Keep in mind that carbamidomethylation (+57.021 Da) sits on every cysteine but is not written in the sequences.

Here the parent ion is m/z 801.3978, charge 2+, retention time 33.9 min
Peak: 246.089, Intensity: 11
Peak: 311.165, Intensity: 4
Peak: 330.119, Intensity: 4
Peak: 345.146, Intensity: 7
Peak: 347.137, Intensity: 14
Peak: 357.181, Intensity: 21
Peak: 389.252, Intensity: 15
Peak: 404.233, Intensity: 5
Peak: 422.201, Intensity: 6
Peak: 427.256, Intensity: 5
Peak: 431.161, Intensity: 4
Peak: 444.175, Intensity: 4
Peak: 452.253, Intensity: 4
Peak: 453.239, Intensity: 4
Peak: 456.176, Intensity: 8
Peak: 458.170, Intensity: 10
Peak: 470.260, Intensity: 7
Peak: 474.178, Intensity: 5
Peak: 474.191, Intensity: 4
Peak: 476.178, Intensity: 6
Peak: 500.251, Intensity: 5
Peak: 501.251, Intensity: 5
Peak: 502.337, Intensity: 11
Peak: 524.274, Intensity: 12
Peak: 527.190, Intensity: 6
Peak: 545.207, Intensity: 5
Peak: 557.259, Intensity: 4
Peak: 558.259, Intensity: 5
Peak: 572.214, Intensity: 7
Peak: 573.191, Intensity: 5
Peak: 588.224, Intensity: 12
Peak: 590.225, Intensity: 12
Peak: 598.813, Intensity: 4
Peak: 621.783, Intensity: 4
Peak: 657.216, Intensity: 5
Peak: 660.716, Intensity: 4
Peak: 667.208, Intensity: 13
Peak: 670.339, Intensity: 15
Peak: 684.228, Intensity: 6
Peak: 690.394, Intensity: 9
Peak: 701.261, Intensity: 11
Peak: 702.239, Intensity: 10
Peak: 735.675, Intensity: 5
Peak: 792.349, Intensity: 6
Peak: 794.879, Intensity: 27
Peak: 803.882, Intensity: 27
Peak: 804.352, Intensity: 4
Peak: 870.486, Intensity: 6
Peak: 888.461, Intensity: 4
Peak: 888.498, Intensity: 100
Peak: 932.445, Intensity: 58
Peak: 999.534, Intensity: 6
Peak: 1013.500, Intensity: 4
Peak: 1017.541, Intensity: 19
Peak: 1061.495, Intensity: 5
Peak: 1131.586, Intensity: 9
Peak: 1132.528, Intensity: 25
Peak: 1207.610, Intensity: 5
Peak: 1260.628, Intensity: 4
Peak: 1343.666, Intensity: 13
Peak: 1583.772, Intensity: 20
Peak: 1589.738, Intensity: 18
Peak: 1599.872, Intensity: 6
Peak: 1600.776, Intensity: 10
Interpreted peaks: y3 +WAK = 404.23, y9 = 932.45, y10 +E = 1061.50, y11 +A = 1132.53, b3 +QDL = 357.18, b4 +I = 470.26, b6 +AE = 670.34, y11-NH3 2+ = 558.26, b4-H2O = 452.25, b4-NH3 = 453.24, b5-NH3 = 524.27, int. LIAE = 427.26
Peptide matches:
1. QDLIAEPSGASEWAK (probable, 90%)
Calculated mass: 1600.7733 Da; Explained intensity: 24%; Bond coverage: 5 of 14; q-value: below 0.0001; Order taken from the database: Q1-L3, P7-E12, W13-K15

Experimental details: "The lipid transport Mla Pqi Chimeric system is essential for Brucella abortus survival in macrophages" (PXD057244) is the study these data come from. This sample is of Brucella abortus origin. Digestion was done with trypsin. Instrument = timsTOF Pro.